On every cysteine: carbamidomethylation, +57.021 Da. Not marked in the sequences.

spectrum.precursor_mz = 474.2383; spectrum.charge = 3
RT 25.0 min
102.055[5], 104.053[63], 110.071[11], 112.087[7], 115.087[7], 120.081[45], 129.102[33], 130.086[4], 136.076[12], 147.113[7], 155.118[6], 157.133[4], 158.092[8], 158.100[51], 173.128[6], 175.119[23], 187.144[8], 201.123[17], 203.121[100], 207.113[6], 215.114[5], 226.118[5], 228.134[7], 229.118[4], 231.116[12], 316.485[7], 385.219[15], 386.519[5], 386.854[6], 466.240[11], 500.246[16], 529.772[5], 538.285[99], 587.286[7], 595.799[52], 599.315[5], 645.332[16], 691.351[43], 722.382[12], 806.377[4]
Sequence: MVDIRDPQSFGR (almost certain, 99%)
Modified residues: none
Theoretical neutral mass: 1419.6929 Da
Mass error: +0.1 ppm
Backbone bonds with an ion: 7 of 11
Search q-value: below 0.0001
Protein match: Thiosulfate sulfurtransferase GlpE (glpE, B6ENU6)
Protein positions: 25-36
Observed mass: 1419.693 Da
Stretches of unproven order: I4-R5, P7-Q8, S9-G11
Labelled peaks: a2 203.121 | y9++ 538.285 | imm(M) 104.053 | y10++ 595.799 | imm(F) 120.081 | y6 691.351 | y1 175.119 | DI-CO internal 201.123 | y11++ 645.332 | DIRD internal 500.246 | DIR internal 385.219 | b2 231.116 | y4 466.240 | y1-NH3 158.092 | y10-NH3++ 587.286 | imm(R-NH3) 112.087 | y9-NH3++ 529.772 | PQ internal 226.118 | y2-NH3 215.114 | y7 806.377 | DI internal 229.118

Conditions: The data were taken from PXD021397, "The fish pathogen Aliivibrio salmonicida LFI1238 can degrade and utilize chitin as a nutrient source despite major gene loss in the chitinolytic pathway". Species sampled: Aliivibrio salmonicida LFI1238. Conditions of this sample: strain: LFI1238; medium: minimal medium with 1% beta-chitin as sole carbon source; time: mid-exponential phase. Cleaved with trypsin. Precursors were fragmented using HCD; instrument: Q Exactive.